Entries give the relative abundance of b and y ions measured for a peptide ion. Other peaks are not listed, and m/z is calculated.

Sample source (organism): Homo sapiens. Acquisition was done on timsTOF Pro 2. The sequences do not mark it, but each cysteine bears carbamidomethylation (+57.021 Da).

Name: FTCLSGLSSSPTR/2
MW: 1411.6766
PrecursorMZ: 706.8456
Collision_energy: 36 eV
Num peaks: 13
409.154 100 b3
460.251 65 y4
522.238 25 b4
547.283 38 y5
609.270 33 b5
634.315 65 y6
747.400 52 y7
779.376 43 b7
804.421 18 y8
891.453 43 y9
1004.537 32 y10
1040.472 38 b10
1164.568 42 y11

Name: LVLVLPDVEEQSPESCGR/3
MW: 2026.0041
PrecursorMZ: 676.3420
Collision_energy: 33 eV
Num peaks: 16
326.244 98 b3
353.153 78 y6++
396.669 100 y7++
425.312 37 b4
479.203 48 y4
538.396 38 b5
589.741 17 y10++
608.246 40 y5
705.298 60 y6
745.315 56 y13++
750.476 45 b7
792.331 53 y7
801.857 30 y14++
920.389 23 y8
978.587 43 b9
1277.543 49 y11

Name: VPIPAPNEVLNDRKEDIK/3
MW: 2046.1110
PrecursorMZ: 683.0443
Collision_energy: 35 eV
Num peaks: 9
407.265 72 b4
708.386 44 b13++
785.415 64 y13++
869.460 100 y15++
894.468 57 b16++
926.002 54 y16++
974.529 11 y17++
1017.532 90 y8
1130.616 47 y9

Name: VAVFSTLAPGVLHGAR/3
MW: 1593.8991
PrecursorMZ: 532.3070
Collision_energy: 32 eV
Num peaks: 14
303.178 50 y3
403.735 94 y8++
439.254 68 y9++
440.236 49 y4
495.796 33 y10++
553.320 37 y5
589.836 100 y12++
652.389 52 y6
709.410 29 y7
712.904 92 y14++
789.451 5 b8
806.463 79 y8
877.500 49 y9
990.584 34 y10

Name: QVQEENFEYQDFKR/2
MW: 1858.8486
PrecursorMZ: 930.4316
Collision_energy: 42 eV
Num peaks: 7
303.214 100 y2
356.193 43 b3
450.282 56 y3
614.278 96 b5
693.368 64 y5
856.431 90 y6
985.474 59 y7

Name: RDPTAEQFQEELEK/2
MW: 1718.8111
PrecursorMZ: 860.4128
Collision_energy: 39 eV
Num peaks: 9
276.155 82 y2
470.236 90 b4
541.273 100 b5
775.383 42 y6
798.374 60 b7
1050.510 47 y8
1073.501 69 b9
1202.544 71 b10
1331.586 34 b11

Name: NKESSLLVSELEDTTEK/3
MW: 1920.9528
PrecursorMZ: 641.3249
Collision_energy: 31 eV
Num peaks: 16
377.203 63 y3
386.714 77 b7++
436.248 100 b8++
526.243 88 y9++
544.285 71 b10++
546.252 42 b5
575.777 53 y10++
593.278 63 y5
659.336 49 b6
722.320 56 y6
772.420 75 b7
835.404 73 y7
871.488 59 b8
964.447 89 y8
1051.479 44 y9
1087.563 47 b10

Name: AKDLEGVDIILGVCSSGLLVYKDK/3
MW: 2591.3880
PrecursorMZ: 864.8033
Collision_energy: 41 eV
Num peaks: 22
390.235 55 y3
428.250 27 b4
439.771 100 y7++
527.793 75 b10++
553.298 75 y4
557.293 39 b5
584.335 84 b11++
614.314 55 b6
652.366 57 y5
713.374 46 y13++
713.383 18 b7
742.395 51 b14++
769.916 82 y14++
826.458 42 y15++
828.410 58 b8
935.556 14 y8
940.514 49 y17++
941.494 11 b9
1054.578 78 b10
1109.620 59 y10
1197.135 46 y22++
1224.683 33 b12

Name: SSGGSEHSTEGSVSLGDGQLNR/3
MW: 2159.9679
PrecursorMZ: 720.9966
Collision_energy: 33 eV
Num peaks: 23
402.246 81 y3
436.733 7 y8++
480.249 13 y9++
530.305 68 y4
552.215 90 b12++
587.326 38 y5
601.810 95 y12++
702.353 51 y6
716.855 70 y14++
730.318 100 b16++
759.374 76 y7
760.371 75 y15++
787.832 88 b17++
830.328 49 b9
872.458 5 y8
880.372 49 b19++
959.370 43 b10
959.490 78 y9
993.959 72 y20++
1016.392 63 b11
1103.424 63 b12
1202.492 36 b13
1402.608 32 b15

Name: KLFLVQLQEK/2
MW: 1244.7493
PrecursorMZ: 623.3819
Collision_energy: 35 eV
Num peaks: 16
242.186 16 b2
276.155 17 y2
389.255 22 b3
404.214 31 y3
502.339 39 b4
517.298 51 y4
601.407 17 b5
645.357 63 y5
729.466 17 b6
744.425 100 y6
842.550 38 b7
857.509 24 y7
970.608 7 b8
1004.578 57 y8
1099.651 6 b9
1117.662 17 y9